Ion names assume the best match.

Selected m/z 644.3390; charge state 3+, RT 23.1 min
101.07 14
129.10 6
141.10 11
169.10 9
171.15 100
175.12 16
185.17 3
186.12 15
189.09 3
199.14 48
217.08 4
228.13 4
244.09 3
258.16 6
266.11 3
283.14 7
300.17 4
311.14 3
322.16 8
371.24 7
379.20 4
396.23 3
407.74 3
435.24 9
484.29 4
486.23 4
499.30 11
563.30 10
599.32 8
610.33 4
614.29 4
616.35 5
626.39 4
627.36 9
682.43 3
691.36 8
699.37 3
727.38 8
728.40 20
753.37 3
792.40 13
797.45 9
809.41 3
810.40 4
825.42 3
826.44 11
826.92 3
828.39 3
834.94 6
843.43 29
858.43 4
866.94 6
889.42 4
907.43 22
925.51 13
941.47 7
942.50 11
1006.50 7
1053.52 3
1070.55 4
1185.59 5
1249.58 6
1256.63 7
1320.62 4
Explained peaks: 175.12 = y1; 322.16 = y2; 435.24 = y3; 563.30 = y4; 691.36 = y5; 792.40 = y6; 907.43 = y7; 1006.50 = y8; 1249.58 = y10; 1320.62 = y11; 753.37 = y12 2+; 810.40 = y13 2+; 866.94 = y14 2+; 199.14 = b2; 682.43 = b6; 797.45 = b7; 925.51 = b8; 258.16 = y2-CH4SO; 371.24 = y3-CH4SO; 499.30 = y4-CH4SO; 627.36 = y5-CH4SO; 728.40 = y6-CH4SO; 843.43 = y7-CH4SO; 889.42 = y7-H2O; 942.50 = y8-CH4SO; 1185.59 = y10-CH4SO; 1256.63 = y11-CH4SO; 834.94 = y14-CH4SO 2+; 858.43 = y14-NH3 2+; 171.15 = a2; 189.09 = int. DT-CO; 217.08 = int. DT; 228.13 = int. LN; 244.09 = int. DQ; 300.17 = int. NK(cam); 484.29 = int. LNK(cam)A; 486.23 = int. NK(cam)AD; 101.07 = imm Q
Rank 1: VVLNK(cam)ADQVDTQQLM(ox)R (90%)
Chemical formula: C80H139N25O28S; Precursor mass error: +0.5 ppm; Matched intensity: 76%; Protein: EH domain-containing protein 4 (EHD4, Q9H223); Residues: 219-234; Neutral mass: 1929.995 Da

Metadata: Organism(s): Homo sapiens. The sample: strain: HEK293T; material: cell lysate; genotype: Flag empty vector; treatment: bait: none (Flag empty vector control); extract: anti-FLAG M2 immunoprecipitation, whole gel lane. Digest: trypsin. Data were collected with HCD fragmentation on Q Exactive HF.